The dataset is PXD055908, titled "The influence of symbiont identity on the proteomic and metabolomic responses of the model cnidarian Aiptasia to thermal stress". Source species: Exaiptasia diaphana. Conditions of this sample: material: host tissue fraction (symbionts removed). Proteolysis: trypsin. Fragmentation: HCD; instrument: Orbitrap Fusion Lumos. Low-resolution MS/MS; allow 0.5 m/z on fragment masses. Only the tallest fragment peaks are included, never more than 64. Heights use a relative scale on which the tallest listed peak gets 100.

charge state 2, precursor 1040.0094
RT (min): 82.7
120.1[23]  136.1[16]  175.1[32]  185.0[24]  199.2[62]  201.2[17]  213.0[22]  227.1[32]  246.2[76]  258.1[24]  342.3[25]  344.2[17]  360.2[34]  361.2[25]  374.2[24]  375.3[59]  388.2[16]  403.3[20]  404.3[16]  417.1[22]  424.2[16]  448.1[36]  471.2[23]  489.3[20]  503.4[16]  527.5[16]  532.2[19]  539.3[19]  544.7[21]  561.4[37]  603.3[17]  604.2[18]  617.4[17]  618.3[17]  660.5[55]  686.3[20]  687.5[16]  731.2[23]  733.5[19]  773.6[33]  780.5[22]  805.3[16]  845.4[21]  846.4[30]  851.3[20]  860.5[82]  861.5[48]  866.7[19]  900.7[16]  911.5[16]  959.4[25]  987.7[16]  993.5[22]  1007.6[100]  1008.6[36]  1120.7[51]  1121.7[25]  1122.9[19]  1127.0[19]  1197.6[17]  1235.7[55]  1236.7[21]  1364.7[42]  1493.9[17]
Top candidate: LIDDEEEDLFSLVISDAR
Reliability: 0.99
Alternatives: none
Modifications: none | Matched intensity: 53% | Backbone bonds with an ion: 14 of 17 | Species: Exaiptasia diaphana
Identified fragments: 120.1 -> F immonium; 175.1 -> y1; 199.2 -> a2; 227.1 -> b2; 246.2 -> y2; 342.3 -> b3; 344.2 -> y3-17; 448.1 -> y4; 561.4 -> y5; 618.3 -> y11(2+); 660.5 -> y6; 773.6 -> y7; 860.5 -> y8; 861.5 -> y8 M+1; 959.4 -> b8; 1007.6 -> y9; 1008.6 -> y9 M+1; 1120.7 -> y10; 1121.7 -> y10 M+1; 1235.7 -> y11; 1236.7 -> y11 M+1; 1364.7 -> y12; 1493.9 -> y13